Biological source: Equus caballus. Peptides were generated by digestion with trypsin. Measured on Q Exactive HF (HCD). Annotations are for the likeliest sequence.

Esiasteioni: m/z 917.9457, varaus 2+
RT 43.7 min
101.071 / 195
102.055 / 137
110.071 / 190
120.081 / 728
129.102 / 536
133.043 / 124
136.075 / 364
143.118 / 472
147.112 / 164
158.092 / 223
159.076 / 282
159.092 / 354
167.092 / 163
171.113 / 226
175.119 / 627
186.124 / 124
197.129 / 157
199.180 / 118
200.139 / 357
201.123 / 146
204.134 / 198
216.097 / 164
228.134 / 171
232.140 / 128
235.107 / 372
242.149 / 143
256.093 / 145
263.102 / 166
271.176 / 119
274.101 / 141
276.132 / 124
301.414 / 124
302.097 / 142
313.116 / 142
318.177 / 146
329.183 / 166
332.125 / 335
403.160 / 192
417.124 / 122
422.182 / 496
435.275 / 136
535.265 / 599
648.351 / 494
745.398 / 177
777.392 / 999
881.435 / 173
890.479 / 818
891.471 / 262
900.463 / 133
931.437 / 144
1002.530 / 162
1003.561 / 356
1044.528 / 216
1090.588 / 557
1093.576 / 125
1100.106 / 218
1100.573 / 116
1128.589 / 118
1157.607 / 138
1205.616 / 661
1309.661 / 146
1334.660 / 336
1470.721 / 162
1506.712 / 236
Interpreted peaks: 175.119: y1, 422.182: y3, 535.265: y4, 648.351: y5, 777.392: y6, 890.479: y7, 1003.561: y8, 1090.588: y9, 1205.616: y10, 1334.660: y11, 1506.712: y12, 171.113: b2, 228.134: b3, 329.183: b4, 158.092: y1-NH3, 143.118: a2, 200.139: a3, 159.076: internal GT, 201.123: internal SL, 256.093: internal TD(+57.02)-H2O, 274.101: internal TD(+57.02), 302.097: internal D(+57.02)E, 417.124: internal D(+57.02)ED, 102.055: imm E, 133.043: imm C(cam)
Assignment: GLGTD(+57.02)EDSLIEIIC(+57.02)SR
Certainty: 0.85
Chemical formula: C75H127N21O30S
Intensity explained: 53%
Neutral mass: 1833.877 Da